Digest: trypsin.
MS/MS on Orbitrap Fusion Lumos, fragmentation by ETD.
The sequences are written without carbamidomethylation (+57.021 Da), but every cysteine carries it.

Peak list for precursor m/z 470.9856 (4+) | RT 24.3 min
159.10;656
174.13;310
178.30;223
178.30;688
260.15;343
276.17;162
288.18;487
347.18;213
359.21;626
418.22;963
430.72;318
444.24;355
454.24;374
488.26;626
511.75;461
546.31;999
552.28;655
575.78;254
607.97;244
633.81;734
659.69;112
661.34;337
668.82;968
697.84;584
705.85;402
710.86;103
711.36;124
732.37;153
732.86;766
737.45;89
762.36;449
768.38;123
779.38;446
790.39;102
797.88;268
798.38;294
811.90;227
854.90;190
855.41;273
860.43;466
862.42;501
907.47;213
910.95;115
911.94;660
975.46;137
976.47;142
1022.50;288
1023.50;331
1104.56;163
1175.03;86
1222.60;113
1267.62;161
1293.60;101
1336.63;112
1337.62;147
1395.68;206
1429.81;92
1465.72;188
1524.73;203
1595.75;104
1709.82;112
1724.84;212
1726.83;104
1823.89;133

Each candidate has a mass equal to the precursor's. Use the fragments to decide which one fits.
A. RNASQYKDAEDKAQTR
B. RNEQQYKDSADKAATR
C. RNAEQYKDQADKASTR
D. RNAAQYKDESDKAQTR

C = RNAEQYKDQADKASTR. Matched c and z ion counts: 10 for A, 9 for B, 32 for C and 10 for D.

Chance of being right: 99%
Fragment ions:
- z5, 546.31
- c11(2+), 668.82
- z4, 418.22
- c12(2+), 732.86
- z11(2+), 633.81
- z1, 159.10
- z10(2+), 552.28
- c3, 359.21
- c4, 488.26
- z12(2+), 697.84
- c15(2+), 862.42
- c2, 288.18
- z8, 860.43
- c8(2+), 511.75
- z13(2+), 762.36
- c6, 779.38
- c7(2+), 454.24
- z2, 260.15
- z6, 661.34
- c8 isotope, 1023.50
- z8(2+), 430.72
- c1, 174.13
- z14(2+) isotope, 798.38
- c8, 1022.50
- z15(2+) isotope, 855.41
- z14(2+), 797.88
- c9(2+), 575.78
- c14(2+), 811.90
- c7, 907.47
- z3, 347.18
- z12+1, 1395.68
- z13+1, 1524.73
- z15(2+), 854.90
- z10+1, 1104.56
- y2, 276.17
- z11+1, 1267.62
- z7, 732.37
- c11 isotope, 1337.62
- z9+1, 976.47
- z9, 975.46
- c13(2+), 768.38
- c11, 1336.63
- z15+1, 1709.82